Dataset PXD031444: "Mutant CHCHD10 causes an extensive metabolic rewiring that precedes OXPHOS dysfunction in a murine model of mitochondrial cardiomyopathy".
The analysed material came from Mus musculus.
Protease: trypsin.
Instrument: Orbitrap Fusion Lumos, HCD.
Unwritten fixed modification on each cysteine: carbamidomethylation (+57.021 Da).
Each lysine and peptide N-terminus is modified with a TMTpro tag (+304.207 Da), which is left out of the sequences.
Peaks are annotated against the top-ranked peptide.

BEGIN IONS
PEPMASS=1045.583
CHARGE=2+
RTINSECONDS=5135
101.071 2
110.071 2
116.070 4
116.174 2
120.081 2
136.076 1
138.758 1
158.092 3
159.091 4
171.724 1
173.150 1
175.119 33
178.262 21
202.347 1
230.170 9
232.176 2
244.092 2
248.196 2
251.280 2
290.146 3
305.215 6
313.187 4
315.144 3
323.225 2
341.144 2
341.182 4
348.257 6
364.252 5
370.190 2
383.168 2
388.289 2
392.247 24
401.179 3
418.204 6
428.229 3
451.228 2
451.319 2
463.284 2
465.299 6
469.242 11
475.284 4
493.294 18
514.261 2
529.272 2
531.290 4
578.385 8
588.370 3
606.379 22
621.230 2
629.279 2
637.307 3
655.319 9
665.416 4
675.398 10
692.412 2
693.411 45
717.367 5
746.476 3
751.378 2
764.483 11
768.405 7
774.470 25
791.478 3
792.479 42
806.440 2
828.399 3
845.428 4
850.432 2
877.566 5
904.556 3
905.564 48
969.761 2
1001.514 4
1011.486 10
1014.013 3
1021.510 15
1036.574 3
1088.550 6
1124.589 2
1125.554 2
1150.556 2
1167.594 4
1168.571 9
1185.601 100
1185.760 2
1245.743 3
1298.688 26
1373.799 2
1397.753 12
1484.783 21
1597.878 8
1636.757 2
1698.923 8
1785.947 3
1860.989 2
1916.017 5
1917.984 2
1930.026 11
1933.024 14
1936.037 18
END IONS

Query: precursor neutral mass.
With 1.00728 as the proton mass, (m/z − 1.00728) × 2 = 2089.151 Da.

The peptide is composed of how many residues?
16 residues in total.

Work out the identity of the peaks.
175.119: y1 +R | 290.146: y2 +D | 418.204: y3 +Q | 531.290: y4 +I | 717.367: y5 +W | 845.428: y6 +Q | 1001.514: y8 +GV | 1088.550: y9 +S | 1185.601: y10 +P | 1298.688: y11 +I | 1397.753: y12 +V | 1484.783: y13 +S | 1597.878: y14 +L | 1698.923: y15 +T | 392.247: b1 +S | 493.294: b2 +T | 606.379: b3 +L | 693.411: b4 +S | 792.479: b5 +V | 905.564: b6 +I | 1245.743: b10 | 1373.799: b11 +Q | 158.092: y1-NH3 | 401.179: y3-NH3 | 514.261: y4-NH3 | 828.399: y6-NH3 | 1167.594: y10-H2O | 1168.571: y10-NH3 | 475.284: b2-H2O | 588.370: b3-H2O | 675.398: b4-H2O | 774.470: b5-H2O | 364.252: a1 | 465.299: a2 | 578.385: a3 | 665.416: a4 | 764.483: a5 | 877.566: a6 | 1036.574: p-H2O^2+ | 244.092: internal-QD | 315.144: internal-QW | 341.182: internal-PSGV | 428.229: internal-QWI | 469.242: internal-PSGVQ | 655.319: internal-PSGVQW | 101.071: imm(Q) | 159.091: imm(W) | 305.215: whole tag

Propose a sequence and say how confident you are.
STLSVIPSGVQWIQDR
Est. probability: 99%